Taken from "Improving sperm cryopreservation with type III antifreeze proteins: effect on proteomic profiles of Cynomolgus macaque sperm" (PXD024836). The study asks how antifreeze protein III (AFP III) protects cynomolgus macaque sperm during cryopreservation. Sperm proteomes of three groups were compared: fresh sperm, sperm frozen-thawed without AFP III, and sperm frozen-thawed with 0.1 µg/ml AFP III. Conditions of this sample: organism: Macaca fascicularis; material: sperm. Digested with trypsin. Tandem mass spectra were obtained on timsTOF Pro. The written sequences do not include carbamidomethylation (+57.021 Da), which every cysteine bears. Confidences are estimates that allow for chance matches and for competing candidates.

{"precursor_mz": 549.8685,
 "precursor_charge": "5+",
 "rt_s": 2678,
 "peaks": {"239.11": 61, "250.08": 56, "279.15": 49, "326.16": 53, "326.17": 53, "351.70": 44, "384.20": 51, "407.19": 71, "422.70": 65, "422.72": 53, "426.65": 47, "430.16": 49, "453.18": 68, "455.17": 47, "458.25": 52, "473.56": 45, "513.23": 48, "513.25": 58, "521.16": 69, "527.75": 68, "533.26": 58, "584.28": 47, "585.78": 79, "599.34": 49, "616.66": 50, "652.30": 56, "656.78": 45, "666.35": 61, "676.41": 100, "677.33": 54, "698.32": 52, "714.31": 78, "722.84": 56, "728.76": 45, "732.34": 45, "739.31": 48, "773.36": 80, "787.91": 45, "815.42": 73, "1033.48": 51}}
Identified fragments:
y5	599.34
y7 +ES	815.42
b3 +FVH	384.20
b4 +E	513.25
b5 +A	584.28
b11^2	722.84
b9-NH3^2	585.78
b11-NH3^2	714.31
Candidate sequences:
1) FVHEAEK[+43.0058]FRPCEIPFESLTTHK (0.35)